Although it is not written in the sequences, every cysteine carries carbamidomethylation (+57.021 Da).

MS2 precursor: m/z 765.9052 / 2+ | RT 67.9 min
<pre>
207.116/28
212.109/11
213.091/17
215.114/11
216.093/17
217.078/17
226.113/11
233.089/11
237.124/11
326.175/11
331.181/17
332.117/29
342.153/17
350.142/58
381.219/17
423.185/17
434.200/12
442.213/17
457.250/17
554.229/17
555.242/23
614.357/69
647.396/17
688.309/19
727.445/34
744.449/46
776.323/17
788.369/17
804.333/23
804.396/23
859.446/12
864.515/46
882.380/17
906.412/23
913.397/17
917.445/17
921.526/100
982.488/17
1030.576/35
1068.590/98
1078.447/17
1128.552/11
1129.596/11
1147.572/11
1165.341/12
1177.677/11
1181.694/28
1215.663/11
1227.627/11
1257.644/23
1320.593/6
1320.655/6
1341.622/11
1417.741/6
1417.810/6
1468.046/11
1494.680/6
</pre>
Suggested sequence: DSFIFGHLPTIQR
Probability: 50%
Alternative assignments: DSFLFGHLPTIQR, 50%
Annotated peaks (top candidate): {"internal FGH": 342.15, "y5": 614.36, "y6": 727.45, "y7": 864.52, "b8": 917.45, "y8": 921.53, "y9": 1068.59, "y10": 1181.69}

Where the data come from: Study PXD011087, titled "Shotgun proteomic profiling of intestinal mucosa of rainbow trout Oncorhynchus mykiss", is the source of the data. Taxon: Oncorhynchus mykiss. Sample conditions: material: posterior intestinal mucosa; treatment: Yersinia ruckeri biotype 2 (A7959-11) bath exposure; time: 3 days post exposure; extract: FASP tryptic digest. The protein sample was treated with trypsin for digestion. Spectra from TripleTOF 5600.